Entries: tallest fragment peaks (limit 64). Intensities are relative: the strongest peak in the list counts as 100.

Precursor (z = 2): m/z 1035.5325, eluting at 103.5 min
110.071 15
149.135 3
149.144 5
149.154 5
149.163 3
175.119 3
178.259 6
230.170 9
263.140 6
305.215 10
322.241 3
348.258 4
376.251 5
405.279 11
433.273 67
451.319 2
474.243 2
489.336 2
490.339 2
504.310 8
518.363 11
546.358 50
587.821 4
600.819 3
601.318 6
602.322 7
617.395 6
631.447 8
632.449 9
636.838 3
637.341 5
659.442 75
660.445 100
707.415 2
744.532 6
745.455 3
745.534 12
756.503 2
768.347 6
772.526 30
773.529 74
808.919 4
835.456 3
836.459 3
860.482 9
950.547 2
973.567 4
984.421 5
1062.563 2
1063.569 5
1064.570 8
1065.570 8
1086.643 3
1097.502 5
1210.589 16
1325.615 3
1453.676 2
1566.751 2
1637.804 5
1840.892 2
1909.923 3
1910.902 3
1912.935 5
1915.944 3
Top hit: (tmtpro)-QALQDLLSEYMGNAGR
P(correct): 0.99
Could also be: none found
Modified residues: a TMTpro tag on the N-terminus
Elemental formula: C82[13C]7H145N23[15N]2O29S
Monoisotopic mass: 2069.0536 Da
Intensity explained: 24%
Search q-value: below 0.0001
Protein's organism: Mus musculus
Residues the ladder does not order: S8-E9, Y10-M11, G12-G15
Annotation: 175.12: y1, 474.24: y5, 768.35: y7, 984.42: y9, 1097.50: y10, 1210.59: y11, 1325.62: y12, 1453.68: y13, 1566.75: y14, 1637.80: y15, 433.27: b1, 504.31: b2, 617.40: b3, 745.46: b4, 860.48: b5, 973.57: b6, 1086.64: b7, 405.28: a1, 305.22: whole tag

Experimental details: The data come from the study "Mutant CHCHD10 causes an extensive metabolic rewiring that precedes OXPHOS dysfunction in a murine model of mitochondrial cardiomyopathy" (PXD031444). Origin (species): Mus musculus. Recorded for this sample: material: heart. Cleavage enzyme: trypsin. Instrument = Orbitrap Fusion Lumos; fragmentation = HCD.